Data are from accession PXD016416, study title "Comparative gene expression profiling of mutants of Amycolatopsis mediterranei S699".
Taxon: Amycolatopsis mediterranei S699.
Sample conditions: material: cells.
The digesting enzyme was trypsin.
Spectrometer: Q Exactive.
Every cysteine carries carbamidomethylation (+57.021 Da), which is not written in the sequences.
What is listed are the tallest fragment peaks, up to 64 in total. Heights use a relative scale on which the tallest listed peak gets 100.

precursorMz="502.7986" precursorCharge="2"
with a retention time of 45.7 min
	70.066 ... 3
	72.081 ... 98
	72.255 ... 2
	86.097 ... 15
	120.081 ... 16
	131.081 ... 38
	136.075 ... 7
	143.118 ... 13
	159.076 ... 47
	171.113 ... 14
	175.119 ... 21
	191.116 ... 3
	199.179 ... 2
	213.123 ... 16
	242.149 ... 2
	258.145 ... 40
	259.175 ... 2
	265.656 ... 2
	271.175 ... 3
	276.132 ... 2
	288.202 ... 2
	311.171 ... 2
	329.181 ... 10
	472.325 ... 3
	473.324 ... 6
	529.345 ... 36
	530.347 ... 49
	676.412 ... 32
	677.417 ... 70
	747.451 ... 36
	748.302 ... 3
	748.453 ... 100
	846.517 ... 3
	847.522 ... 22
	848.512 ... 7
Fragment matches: 175.12 is y1 +R, 288.20 is y2 +L, 472.33 is y4 +AL, 529.35 is y5 +G, 676.41 is y6 +F, 747.45 is y7 +A, 846.52 is y8 +V, 159.08 is b2 +SA, 258.15 is b3 +V, 329.18 is b4 +A, 271.18 is y2-NH3, 311.17 is b4-H2O, 131.08 is a2, 143.12 is internal-AV-CO, 171.11 is internal-AV, 242.15 is internal-AVA, 276.13 is internal-AFG, 72.08 is immonium V, 86.10 is immonium L/I, 120.08 is immonium F
Call: SAVAFGALLR
Match probability: 99%
Close rivals: -
Modifications: none
Chemical formula: C46H77N13O12
Precursor error: +1.2 ppm
Bonds covered: 7 of 9
Source protein: 4-hydroxy-3-methylbut-2-en-1-yl diphosphate synthase (flavodoxin) (ispG, A0A9R0U7D7)
Species: Amycolatopsis mediterranei